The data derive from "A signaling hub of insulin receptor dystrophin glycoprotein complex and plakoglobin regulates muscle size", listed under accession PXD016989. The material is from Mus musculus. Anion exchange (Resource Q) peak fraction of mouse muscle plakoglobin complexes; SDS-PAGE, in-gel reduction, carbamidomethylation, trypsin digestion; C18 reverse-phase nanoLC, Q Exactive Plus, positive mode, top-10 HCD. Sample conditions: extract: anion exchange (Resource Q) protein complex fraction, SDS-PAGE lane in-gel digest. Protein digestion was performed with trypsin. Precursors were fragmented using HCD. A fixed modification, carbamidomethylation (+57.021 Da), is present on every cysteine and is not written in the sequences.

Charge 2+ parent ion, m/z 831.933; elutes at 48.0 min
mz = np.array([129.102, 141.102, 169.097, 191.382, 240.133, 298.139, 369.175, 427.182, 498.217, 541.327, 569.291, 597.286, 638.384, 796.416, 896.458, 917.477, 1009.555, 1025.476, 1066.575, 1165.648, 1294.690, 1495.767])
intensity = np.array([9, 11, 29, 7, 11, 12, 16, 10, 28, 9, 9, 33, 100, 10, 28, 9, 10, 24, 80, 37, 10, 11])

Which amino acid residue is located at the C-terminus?
Valine, written V.

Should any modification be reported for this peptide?
No modification to report.

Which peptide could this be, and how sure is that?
{"APAEEVGIEEPPPTKV": 0.99}

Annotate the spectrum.
m/z 141.10: a2
m/z 169.10: b2
m/z 240.13: b3
m/z 298.14: internal PAE
m/z 369.18: b4
m/z 427.18: internal PAEE
m/z 498.22: b5
m/z 541.33: y5
m/z 569.29: a6
m/z 597.29: b6
m/z 638.38: y6
m/z 796.42: y15^2
m/z 1009.56: y9
m/z 1025.48: b10
m/z 1066.58: y10
m/z 1165.65: y11
m/z 1294.69: y12

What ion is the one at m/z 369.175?
The peak at m/z 369.175 is the ion b4, which here means the first 4 residues (APAE), charge 1+.

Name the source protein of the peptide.
Titin (Ttn, A2ASS6), residues 10494 to 10509.

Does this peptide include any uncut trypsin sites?
1; cleavage was missed after K15.